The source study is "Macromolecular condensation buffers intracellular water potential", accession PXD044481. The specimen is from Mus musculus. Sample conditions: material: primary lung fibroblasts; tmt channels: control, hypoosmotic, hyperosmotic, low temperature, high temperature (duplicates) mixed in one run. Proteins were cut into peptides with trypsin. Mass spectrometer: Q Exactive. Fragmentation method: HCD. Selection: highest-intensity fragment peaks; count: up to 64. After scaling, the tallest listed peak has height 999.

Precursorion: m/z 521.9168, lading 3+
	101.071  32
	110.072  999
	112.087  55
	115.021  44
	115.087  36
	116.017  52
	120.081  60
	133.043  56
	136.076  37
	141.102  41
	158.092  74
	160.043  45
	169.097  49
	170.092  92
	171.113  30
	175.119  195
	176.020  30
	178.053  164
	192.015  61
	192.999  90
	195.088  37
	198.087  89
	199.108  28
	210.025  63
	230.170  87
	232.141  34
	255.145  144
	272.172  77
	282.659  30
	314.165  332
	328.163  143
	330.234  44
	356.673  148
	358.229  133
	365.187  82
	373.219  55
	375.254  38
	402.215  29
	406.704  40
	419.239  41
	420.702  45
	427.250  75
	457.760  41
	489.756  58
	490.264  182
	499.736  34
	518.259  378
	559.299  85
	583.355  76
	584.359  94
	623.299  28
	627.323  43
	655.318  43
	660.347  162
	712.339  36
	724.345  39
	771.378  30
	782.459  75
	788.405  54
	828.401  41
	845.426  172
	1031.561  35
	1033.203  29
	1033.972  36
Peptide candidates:
1. [TMT6plex]-GAC[Carbamidomethyl]HGQTGM[Oxidation]FPR 99%
Modifications: a TMT 6/10/11-plex tag on the N-terminus, carbamidomethylation on C3 and oxidation on M9 | Monoisotopic mass: 1562.7285 Da | Bonds covered: 10 of 11 | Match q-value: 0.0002 | From protein: Growth factor receptor-bound protein 2 (Grb2, Q60631) | Taxon: Mus musculus | Precursor neutral mass: 1562.729 Da | Residues the ladder does not order: G1-A2
Identified fragments: immonium H at 110.072; b(3) at 518.259; y(1) at 175.119; a(3) at 490.264; y(8)-CH4SO at 845.426; y(6)-CH4SO at 660.347; b(5)++ at 356.673; y(2)-NH3 at 255.145; b(4)++ at 328.163; b(2) at 358.229; cleaved tag at 230.170; y(5)-CH4SO at 559.299; y(2) at 272.172; y(1)-NH3 at 158.092; immonium F at 120.081; immonium C(cam) at 133.043; immonium R-NH3 at 112.087; y(7)-CH4SO at 788.405; b(6)++ at 420.702; a(2) at 330.234; a(4) at 627.323; b(4) at 655.318; y(3) at 419.239; y(6) at 724.345; internal-HG at 195.088; b(5) at 712.339; b(8)++ at 499.736; immonium Q at 101.071; y(3)-NH3 at 402.215; y(5) at 623.299